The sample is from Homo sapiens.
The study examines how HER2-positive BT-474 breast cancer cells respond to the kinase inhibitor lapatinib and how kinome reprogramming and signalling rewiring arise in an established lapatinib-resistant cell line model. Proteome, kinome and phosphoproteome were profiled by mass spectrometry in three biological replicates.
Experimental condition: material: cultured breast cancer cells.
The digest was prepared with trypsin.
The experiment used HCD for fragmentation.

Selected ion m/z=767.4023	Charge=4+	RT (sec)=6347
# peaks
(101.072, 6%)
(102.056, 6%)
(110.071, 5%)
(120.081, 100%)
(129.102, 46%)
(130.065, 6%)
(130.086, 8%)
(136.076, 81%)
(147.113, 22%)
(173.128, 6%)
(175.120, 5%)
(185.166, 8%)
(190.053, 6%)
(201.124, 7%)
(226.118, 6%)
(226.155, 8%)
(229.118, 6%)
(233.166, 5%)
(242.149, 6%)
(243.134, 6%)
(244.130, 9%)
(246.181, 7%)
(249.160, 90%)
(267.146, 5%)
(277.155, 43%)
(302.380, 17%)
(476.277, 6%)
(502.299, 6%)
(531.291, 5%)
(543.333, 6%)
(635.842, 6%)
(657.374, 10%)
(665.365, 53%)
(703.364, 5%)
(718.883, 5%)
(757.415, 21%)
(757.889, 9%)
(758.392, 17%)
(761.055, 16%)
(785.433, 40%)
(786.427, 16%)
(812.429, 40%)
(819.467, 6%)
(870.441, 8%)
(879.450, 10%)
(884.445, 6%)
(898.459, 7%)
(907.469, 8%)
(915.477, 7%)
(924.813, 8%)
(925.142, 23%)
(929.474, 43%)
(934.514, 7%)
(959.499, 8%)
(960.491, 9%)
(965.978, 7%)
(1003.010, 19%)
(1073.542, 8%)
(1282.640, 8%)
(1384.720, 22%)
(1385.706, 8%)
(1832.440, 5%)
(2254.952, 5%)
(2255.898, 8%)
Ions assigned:
- y1, 147.11
- y2, 246.18
- y5, 665.37
- y6, 812.43
- y7, 959.50
- y8, 1073.54
- y11, 1384.72
- y15 2+, 929.47
- y16 2+, 1003.01
- b2, 277.16
- b4, 502.30
- b7, 819.47
- b9 2+, 531.29
- b21 2+, 1282.64
- y1-H2O, 129.10
- y1-NH3, 130.09
- y14-NH3 2+, 870.44
- a2, 249.16
- int. PK, 226.16
- int. DK, 244.13
- int. PKGFLN, 657.37
- immonium Q, 101.07
- immonium E, 102.06
- immonium F, 120.08
- immonium Y, 136.08
Potential peptides:
- YLPKGFLNQFTEDKPTLNFFYQQVK picked at isotope +1	0.90
Modified residues: none
Cleavages seen: 13 of 24
From protein: Focal adhesion kinase 1 (PTK2, Q05397)
Location: 128-152
Observed mass: 3065.580 Da (M+1 peak)
Order not fixed by the main ion series: Y1-L2, P3-K4, G5-L7, N8-Q9, T11-K14, P15-L17